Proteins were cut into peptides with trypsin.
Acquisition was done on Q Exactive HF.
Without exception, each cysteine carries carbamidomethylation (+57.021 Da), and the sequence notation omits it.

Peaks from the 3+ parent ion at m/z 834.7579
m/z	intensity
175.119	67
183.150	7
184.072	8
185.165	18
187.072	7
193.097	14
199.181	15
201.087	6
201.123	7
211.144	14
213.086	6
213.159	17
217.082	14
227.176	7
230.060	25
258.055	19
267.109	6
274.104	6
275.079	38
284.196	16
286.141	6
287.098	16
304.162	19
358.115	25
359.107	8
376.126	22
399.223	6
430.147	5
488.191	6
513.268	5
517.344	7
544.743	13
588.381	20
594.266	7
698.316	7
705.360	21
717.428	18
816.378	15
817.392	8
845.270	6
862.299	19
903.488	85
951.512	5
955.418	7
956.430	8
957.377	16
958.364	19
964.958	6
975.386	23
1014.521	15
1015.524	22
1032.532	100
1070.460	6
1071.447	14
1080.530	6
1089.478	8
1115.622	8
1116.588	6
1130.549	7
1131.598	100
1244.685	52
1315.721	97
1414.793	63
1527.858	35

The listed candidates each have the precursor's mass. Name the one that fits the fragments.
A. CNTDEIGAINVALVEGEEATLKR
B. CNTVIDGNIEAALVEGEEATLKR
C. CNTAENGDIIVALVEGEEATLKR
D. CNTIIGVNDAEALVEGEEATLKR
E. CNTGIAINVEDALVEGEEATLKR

CNTAENGDIIVALVEGEEATLKR (C). Match counts for b and y ions: 12 for A, 12 for B, 15 for C, 11 for D and 11 for E.

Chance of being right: 99%
Ions assigned:
175.119,y(1)
517.344,y(4)
588.381,y(5)
717.428,y(6)
903.488,y(8)
1032.532,y(9)
1131.598,y(10)
1244.685,y(11)
1315.721,y(12)
1414.793,y(13)
1527.858,y(14)
275.079,b(2)
376.126,b(3)
862.299,b(8)
975.386,b(9)
1014.521,y(9)-H2O
258.055,b(2)-NH3
358.115,b(3)-H2O
359.107,b(3)-NH3
845.270,b(8)-NH3
957.377,b(9)-H2O
958.364,b(9)-NH3
1070.460,b(10)-H2O
1071.447,b(10)-NH3
185.165,internal-IV-CO
187.072,internal-EG
199.181,internal-II-CO
201.087,internal-AE
213.159,internal-IV
227.176,internal-II
284.196,internal-IVA
286.141,internal-GDI
287.098,internal-NGD
399.223,internal-GDII